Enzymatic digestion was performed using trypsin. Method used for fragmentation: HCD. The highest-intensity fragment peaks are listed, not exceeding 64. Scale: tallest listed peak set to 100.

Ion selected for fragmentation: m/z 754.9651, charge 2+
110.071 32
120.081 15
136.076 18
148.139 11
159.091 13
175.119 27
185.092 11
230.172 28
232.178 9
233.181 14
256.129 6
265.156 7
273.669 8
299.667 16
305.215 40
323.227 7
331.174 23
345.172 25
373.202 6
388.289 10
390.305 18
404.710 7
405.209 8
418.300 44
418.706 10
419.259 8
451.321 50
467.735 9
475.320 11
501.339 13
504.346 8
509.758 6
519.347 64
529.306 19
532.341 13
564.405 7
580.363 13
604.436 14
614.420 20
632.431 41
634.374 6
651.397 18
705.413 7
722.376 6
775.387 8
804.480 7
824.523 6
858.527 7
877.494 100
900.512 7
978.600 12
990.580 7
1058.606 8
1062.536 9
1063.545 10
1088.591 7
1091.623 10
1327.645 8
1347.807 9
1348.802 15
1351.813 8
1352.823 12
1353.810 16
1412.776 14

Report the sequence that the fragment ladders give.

Precursor: m/z 754.9651; charge: 2+; neutral mass: 1507.916 Da.

y series, C-terminal end first, starting from the mass of water plus a proton (19.018):
y1 451.321: +432.303 = K(+304.21)
y2 580.363: +129.042 = E
y3 651.397: +71.034 = A
y5 877.494: +226.097 = a gap that may be E + P (this step gives no order)
y6 990.580: +113.086 = L/I
y7 1091.623: +101.043 = T
Subtracting the last y ion from MH+: 417.30 = L/I with the terminal +304.21

The b-ion series, read from the N-terminus, with a start of 1.007 (one proton):
b1 418.300: +417.293 = L/I with the terminal +304.21
b2 519.347: +101.047 = T
b3 632.431: +113.084 = L/I
b5 858.527: +226.096 = a gap that may be E + P (this step gives no order)
b7 1058.606: +200.079 = a gap that may be A + E (this step gives no order)
Between the last b ion and the whole peptide (MH+ - H2O): 432.31 = K(+304.21)

So far the sequence reads (+304.21)-LTL{226.096}AEK(+304.21), with masses in place of the unread parts. Mass does not tell L from I, so L stands for either.

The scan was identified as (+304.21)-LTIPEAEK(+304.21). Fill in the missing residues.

PE weighs 226.095, for the gap of 226.096.
Calculated mass 1507.911 Da; observed 1507.916 Da.

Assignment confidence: 99%
Peak labels: y1 (451.321), y2 (580.363), y3 (651.397), y5 (877.494), y6 (990.580), y7 (1091.623), b1 (418.300), b2 (519.347), b3 (632.431), b5 (858.527), b7 (1058.606), y3-NH3 (634.374), b2-H2O (501.339), b3-H2O (614.420), a1 (390.305), a3 (604.436), cleaved tag (305.215)